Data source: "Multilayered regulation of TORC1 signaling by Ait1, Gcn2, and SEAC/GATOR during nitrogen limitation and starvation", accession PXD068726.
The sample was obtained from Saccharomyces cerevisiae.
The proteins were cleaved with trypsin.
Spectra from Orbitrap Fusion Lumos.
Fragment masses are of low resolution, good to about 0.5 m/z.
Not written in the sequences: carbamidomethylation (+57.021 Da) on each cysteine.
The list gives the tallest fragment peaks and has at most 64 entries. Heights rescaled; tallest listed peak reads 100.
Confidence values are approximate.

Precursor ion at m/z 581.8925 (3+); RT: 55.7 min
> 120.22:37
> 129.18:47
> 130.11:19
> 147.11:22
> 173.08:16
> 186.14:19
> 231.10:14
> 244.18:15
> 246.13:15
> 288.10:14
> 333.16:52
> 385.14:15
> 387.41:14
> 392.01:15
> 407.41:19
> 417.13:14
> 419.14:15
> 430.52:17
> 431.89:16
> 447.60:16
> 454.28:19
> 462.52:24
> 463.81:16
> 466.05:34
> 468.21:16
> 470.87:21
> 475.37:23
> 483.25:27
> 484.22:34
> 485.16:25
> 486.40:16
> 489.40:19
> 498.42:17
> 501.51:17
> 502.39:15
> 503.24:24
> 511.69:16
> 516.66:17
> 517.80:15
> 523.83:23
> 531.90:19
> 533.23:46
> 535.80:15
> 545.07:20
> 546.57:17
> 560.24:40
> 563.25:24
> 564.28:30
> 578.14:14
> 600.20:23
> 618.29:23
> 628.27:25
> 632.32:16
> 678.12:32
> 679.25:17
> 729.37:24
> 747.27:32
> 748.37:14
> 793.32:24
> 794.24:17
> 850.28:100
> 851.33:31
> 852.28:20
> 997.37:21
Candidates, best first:
1. N(+0.98)GKDSDEFGDDDDGEK (95%)
Mods: deamidation on N1 | Theoretical neutral mass: 1742.6391 Da | Explained intensity: 38% | Backbone bonds with an ion: 10 of 15 | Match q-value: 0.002 | Organism: Saccharomyces cerevisiae | Neutral mass: 1742.656 Da | Order not shown by the fragments: N1-G2, K3-S5, G14-E15
Explained peaks: y1 at 147.11 | y3 at 333.16 | y5 at 563.25 | y6 at 678.12 | y7 at 793.32 | y8 at 850.28 | y9 at 997.37 | b2 at 173.08 | b5 at 503.24 | b6 at 618.29 | b7 at 747.27 | b8 2+ at 447.60 | y1-H2O at 129.18 | b6-H2O at 600.20 | imm F at 120.22 | y6 isotope at 679.25 | b7 isotope at 748.37 | y8 isotope at 851.33